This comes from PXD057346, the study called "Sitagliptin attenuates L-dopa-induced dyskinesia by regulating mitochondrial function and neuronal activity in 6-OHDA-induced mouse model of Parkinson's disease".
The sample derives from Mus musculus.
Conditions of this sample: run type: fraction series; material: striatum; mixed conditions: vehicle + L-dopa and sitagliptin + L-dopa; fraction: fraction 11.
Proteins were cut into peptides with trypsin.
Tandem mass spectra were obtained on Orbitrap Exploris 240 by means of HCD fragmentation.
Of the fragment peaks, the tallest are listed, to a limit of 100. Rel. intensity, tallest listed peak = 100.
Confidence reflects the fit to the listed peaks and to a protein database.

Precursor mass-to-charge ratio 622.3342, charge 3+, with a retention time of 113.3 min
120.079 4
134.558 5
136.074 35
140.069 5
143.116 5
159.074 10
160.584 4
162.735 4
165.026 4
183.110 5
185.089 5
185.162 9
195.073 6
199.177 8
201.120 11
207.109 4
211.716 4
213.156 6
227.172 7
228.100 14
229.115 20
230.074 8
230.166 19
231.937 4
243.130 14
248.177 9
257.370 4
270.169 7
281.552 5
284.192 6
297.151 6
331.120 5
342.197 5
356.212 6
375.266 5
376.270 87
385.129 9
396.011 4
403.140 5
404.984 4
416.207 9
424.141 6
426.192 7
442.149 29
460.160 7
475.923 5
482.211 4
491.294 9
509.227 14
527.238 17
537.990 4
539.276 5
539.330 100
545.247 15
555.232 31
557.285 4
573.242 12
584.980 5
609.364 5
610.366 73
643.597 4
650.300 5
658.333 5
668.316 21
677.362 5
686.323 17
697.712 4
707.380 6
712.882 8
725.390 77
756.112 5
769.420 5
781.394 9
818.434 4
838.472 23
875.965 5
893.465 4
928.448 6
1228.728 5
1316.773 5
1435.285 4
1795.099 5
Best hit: ETGDGIILEVLDAYK(tmt) (prob. 99%)
Modified residues: a TMT 6/10/11-plex tag on K15
Calculated monoisotopic mass: 1864.0032 Da
Precursor error: -12.0 ppm
Explained intensity: 72%
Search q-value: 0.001
Organism: Mus musculus
Observed mass: 1863.981 Da
Order not shown by the fragments: E1-D4, L8-E9
Annotated peaks: 376.270: y1, 539.330: y2, 270.169: y2 2+, 610.366: y3, 725.390: y4, 838.472: y5, 403.140: b4, 460.160: b5, 573.242: b6, 686.323: b7, 928.448: b9, 707.380: y4-H2O, 385.129: b4-H2O, 442.149: b5-H2O, 555.232: b6-H2O, 668.316: b7-H2O, 781.394: b8-H2O, 545.247: a6, 658.333: a7, 159.074: int(TG), 185.162: int(VL-CO), 199.177: int(II-CO), 201.120: int(EV-CO), 213.156: int(VL), 227.172: int(II), 229.115: int(EV), 230.074: int(GDG), 243.130: int(LE), 284.192: int(GII), 331.120: int(TGDG), 342.197: int(LEV), 356.212: int(ILE), 136.074: imm. Y, 230.166: cleaved tag